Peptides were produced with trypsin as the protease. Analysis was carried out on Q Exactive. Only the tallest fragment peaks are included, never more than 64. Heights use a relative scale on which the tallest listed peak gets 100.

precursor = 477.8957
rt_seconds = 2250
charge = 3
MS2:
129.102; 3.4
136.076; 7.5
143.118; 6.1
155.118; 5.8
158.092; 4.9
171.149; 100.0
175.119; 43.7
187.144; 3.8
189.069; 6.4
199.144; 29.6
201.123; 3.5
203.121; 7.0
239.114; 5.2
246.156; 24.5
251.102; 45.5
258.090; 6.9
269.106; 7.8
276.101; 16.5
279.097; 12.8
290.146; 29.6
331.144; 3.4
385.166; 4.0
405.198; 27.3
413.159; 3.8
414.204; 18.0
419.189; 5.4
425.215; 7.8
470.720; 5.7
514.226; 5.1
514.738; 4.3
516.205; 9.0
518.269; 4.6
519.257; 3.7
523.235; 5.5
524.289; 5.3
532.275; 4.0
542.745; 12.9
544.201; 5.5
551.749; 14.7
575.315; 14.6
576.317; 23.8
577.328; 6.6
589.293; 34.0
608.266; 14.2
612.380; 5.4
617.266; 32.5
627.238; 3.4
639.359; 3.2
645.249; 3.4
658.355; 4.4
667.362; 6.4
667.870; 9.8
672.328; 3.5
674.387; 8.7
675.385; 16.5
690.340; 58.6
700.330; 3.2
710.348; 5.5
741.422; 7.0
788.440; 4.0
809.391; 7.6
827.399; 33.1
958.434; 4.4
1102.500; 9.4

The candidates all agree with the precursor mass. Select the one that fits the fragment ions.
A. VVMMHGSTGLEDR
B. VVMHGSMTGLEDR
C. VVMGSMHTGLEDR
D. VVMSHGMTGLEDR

The answer is C. Counting the matched b and y ions gives 10 for A, 10 for B, 14 for C and 10 for D.

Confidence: 0.99
Fragment ions: 171.149 = a2; 690.340 = y6; 175.119 = y1; 589.293 = y5; 827.399 = y7; 617.266 = y11++; 199.144 = b2; 290.146 = y2; 405.198 = y7-H2O++; 414.204 = y7++; 276.101 = MGS internal; 551.749 = y10++; 608.266 = y11-H2O++; 542.745 = y10-H2O++; 1102.500 = y10; 269.106 = MH internal; 809.391 = y7-H2O; 258.090 = MGS-H2O internal; 189.069 = MG internal; 470.720 = y8-H2O++; 523.235 = y9++; 419.189 = y3; 239.114 = HT internal; 158.092 = y1-NH3; 958.434 = y8; 532.275 = y4; 413.159 = GSMH internal; 672.328 = y6-H2O